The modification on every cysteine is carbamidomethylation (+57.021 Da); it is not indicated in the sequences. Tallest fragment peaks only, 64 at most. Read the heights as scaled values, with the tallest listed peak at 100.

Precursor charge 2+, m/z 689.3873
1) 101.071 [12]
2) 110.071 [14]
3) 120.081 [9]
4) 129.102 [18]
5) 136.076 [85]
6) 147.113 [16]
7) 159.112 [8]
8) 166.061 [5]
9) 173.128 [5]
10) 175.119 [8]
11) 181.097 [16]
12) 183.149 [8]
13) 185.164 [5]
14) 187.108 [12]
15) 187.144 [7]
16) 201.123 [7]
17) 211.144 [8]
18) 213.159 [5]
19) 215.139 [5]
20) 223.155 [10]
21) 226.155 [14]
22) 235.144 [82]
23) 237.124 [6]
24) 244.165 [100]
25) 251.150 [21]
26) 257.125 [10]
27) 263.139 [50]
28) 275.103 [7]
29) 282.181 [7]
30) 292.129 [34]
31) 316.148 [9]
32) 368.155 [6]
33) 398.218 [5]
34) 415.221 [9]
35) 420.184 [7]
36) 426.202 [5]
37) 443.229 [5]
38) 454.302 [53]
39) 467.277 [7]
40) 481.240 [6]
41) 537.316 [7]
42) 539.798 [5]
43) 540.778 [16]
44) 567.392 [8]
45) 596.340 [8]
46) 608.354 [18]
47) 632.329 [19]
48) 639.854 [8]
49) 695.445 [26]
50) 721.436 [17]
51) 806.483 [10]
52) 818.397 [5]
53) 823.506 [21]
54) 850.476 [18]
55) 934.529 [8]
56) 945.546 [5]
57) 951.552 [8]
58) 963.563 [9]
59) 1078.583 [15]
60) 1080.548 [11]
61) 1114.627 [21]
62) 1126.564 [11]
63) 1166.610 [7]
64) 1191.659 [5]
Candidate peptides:
#1 VSLDLEIAAYRK - 0.99
PTMs: none; Theoretical neutral mass: 1376.7664 Da; Precursor error: -4.6 ppm; Bond coverage: 9 of 11; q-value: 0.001; Protein: Lamin (PSYICH_LOCUS3194, A0A9P0CK42); Location: 367-378; Neutral mass: 1376.760 Da
What each peak is:
1) 101.071 [12] <unassigned>
2) 110.071 [14] <unassigned>
3) 120.081 [9] <unassigned>
4) 129.102 [18] <y_1-H2O+>
5) 136.076 [85] <imm Y>
6) 147.113 [16] <y_1+>
7) 159.112 [8] <a_2+>
8) 166.061 [5] <unassigned>
9) 173.128 [5] <unassigned>
10) 175.119 [8] <unassigned>
11) 181.097 [16] <unassigned>
12) 183.149 [8] <unassigned>
13) 185.164 [5] <unassigned>
14) 187.108 [12] <b_2+>
15) 187.144 [7] <unassigned>
16) 201.123 [7] <unassigned>
17) 211.144 [8] <unassigned>
18) 213.159 [5] <unassigned>
19) 215.139 [5] <unassigned>
20) 223.155 [10] <unassigned>
21) 226.155 [14] <unassigned>
22) 235.144 [82] <unassigned>
23) 237.124 [6] <unassigned>
24) 244.165 [100] <unassigned>
25) 251.150 [21] <unassigned>
26) 257.125 [10] <unassigned>
27) 263.139 [50] <unassigned>
28) 275.103 [7] <unassigned>
29) 282.181 [7] <b_3-H2O+>
30) 292.129 [34] <unassigned>
31) 316.148 [9] <internal SLD>
32) 368.155 [6] <unassigned>
33) 398.218 [5] <unassigned>
34) 415.221 [9] <b_4+>
35) 420.184 [7] <unassigned>
36) 426.202 [5] <unassigned>
37) 443.229 [5] <unassigned>
38) 454.302 [53] <unassigned>
39) 467.277 [7] <unassigned>
40) 481.240 [6] <unassigned>
41) 537.316 [7] <y_4+>
42) 539.798 [5] <y_9++>
43) 540.778 [16] <unassigned>
44) 567.392 [8] <unassigned>
45) 596.340 [8] <y_10++>
46) 608.354 [18] <y_5+>
47) 632.329 [19] <unassigned>
48) 639.854 [8] <y_11++>
49) 695.445 [26] <unassigned>
50) 721.436 [17] <y_6+>
51) 806.483 [10] <unassigned>
52) 818.397 [5] <unassigned>
53) 823.506 [21] <unassigned>
54) 850.476 [18] <y_7+>
55) 934.529 [8] <unassigned>
56) 945.546 [5] <y_8-H2O+>
57) 951.552 [8] <unassigned>
58) 963.563 [9] <y_8+>
59) 1078.583 [15] <y_9+>
60) 1080.548 [11] <unassigned>
61) 1114.627 [21] <unassigned>
62) 1126.564 [11] <unassigned>
63) 1166.610 [7] <unassigned>
64) 1191.659 [5] <unassigned>

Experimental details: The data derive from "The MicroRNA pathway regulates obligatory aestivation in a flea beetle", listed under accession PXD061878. Sample from Psylliodes chrysocephalus. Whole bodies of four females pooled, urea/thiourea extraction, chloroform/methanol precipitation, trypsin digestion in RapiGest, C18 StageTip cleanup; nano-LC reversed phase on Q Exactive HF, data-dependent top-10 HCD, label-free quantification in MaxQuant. The sample: material: whole body, adult females (pool of 4). For digestion, trypsin was used. MS/MS fragmentation: HCD.